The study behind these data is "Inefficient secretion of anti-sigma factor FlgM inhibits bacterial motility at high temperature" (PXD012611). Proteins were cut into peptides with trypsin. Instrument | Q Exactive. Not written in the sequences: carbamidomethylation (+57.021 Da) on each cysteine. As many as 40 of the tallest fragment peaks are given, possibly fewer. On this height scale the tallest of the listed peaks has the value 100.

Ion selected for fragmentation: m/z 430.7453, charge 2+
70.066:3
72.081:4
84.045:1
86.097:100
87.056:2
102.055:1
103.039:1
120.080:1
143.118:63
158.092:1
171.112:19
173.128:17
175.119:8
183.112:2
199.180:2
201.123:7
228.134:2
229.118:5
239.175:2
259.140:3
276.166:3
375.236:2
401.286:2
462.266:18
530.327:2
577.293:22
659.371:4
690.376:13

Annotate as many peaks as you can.
175.12 is y1 +R; 276.17 is y2 +T; 375.24 is y3 +V; 462.27 is y4 +S; 577.29 is y5 +D; 690.38 is y6 +L; 171.11 is b2 +GL; 158.09 is y1-NH3; 259.14 is y2-NH3; 143.12 is a2; 173.13 is internal VT-CO; 183.11 is internal VT-H2O; 201.12 is internal VT; 229.12 is internal LD; 72.08 is V immonium; 86.10 is L/I immonium

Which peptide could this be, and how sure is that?
GLLDSVTR
Est. probability: 99%
Runners-up: nothing close

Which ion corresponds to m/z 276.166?
The ion y2 gives the peak at m/z 276.166; it corresponds to the last 2 residues (TR), charge 1+.

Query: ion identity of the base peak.
For m/z 86.097, the assignment is L/I immonium: the immonium ion of leucine or isoleucine.

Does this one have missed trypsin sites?
None were missed.

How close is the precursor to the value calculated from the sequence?
Since the calculated m/z is 430.7454, the error works out to -0.3 ppm.